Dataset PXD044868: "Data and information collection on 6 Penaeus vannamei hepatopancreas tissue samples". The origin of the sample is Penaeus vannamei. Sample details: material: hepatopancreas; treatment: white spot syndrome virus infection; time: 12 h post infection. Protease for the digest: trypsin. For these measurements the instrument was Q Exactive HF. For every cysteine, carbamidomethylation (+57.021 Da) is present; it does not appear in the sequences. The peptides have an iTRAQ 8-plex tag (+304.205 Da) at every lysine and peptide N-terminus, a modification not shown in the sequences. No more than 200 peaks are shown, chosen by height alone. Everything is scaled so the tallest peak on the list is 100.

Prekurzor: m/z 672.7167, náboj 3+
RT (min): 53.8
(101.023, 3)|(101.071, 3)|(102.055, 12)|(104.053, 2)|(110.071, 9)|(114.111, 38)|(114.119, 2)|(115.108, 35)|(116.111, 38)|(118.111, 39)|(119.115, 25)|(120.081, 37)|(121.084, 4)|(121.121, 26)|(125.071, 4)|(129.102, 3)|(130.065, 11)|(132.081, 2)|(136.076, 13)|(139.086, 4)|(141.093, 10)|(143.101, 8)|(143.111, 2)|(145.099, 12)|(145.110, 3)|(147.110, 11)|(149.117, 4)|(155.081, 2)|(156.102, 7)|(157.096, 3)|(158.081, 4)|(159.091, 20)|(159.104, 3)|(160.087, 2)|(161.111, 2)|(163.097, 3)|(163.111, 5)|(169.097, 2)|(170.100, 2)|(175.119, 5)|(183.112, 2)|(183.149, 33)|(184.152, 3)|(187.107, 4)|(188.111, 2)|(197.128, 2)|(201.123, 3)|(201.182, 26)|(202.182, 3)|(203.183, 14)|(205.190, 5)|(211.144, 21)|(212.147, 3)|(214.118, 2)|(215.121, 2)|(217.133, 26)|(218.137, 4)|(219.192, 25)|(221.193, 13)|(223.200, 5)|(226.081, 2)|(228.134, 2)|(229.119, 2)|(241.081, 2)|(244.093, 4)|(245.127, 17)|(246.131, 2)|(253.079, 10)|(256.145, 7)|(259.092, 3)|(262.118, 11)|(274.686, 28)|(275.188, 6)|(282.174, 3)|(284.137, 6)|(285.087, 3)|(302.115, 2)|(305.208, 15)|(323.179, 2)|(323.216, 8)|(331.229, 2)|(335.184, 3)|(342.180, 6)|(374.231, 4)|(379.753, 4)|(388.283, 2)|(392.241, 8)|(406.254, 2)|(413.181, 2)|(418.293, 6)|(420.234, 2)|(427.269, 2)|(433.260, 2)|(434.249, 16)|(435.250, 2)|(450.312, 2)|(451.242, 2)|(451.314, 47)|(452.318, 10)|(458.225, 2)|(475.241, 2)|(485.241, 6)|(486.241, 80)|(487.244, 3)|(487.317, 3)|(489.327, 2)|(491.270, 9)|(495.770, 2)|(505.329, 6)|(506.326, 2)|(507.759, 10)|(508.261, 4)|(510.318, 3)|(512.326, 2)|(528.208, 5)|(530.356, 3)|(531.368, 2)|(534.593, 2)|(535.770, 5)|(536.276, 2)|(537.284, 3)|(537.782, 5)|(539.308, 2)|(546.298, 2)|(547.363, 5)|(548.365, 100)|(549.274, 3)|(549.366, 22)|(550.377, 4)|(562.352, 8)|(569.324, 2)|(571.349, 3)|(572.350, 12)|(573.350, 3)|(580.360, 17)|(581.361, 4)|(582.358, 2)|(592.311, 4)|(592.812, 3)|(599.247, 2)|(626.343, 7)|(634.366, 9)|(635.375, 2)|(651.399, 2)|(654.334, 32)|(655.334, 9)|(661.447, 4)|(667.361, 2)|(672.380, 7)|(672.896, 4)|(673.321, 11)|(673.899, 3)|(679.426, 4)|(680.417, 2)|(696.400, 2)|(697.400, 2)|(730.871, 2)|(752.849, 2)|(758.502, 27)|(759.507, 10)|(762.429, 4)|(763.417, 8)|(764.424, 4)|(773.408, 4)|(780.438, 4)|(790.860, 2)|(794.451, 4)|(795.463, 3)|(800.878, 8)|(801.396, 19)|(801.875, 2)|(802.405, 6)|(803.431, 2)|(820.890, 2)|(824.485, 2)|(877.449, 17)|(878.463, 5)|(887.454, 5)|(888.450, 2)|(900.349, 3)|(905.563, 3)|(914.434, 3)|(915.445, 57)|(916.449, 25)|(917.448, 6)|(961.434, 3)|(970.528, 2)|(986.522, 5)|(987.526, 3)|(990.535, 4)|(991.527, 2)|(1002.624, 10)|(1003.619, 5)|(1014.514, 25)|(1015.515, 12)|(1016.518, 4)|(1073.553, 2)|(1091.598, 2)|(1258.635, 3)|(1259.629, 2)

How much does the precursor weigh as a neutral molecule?
2015.128 Da, the result of (m/z minus 1.00728) times 3.

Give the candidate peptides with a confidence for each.
EGYFNVPFPLPK
Probability correct: 99%

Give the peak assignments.
451.31 = y1 | 548.37 = y2 | 274.69 = y2(2+) | 661.45 = y3 | 331.23 = y3(2+) | 758.50 = y4 | 379.75 = y4(2+) | 905.56 = y5 | 1002.62 = y6 | 763.42 = y10(2+) | 434.25 = b1 | 491.27 = b2 | 654.33 = b3 | 801.40 = b4 | 915.45 = b5 | 1014.51 = b6 | 1258.64 = b8 | 530.36 = y2-H2O | 406.25 = a1 | 626.34 = a3 | 773.41 = a4 | 342.18 = internal PFP | 102.06 = E immonium | 136.08 = Y immonium | 305.21 = tag ion | 114.11 = reporter ion | 114.12 = reporter ion | 115.11 = reporter ion | 116.11 = reporter ion | 118.11 = reporter ion | 119.12 = reporter ion | 121.12 = reporter ion | 275.19 = y2(2+)+i | 435.25 = b1+i | 452.32 = y1+i | 549.37 = y2+i | 655.33 = b3+i | 759.51 = y4+i | 802.41 = b4+i | 916.45 = b5+i | 917.45 = b5+2i | 1003.62 = y6+i | 1015.52 = b6+i | 1016.52 = b6+2i | 1259.63 = b8+i

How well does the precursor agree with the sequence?
The expected m/z is 672.7187, making the error -2.9 ppm.

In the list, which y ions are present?
y1, y2, y3, y4, y5, y6 and y10.

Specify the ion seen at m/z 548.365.
m/z 548.365, ion y2, the last 2 residues (PK), charge 1+.

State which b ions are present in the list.
b1, b2, b3, b4, b5, b6 and b8.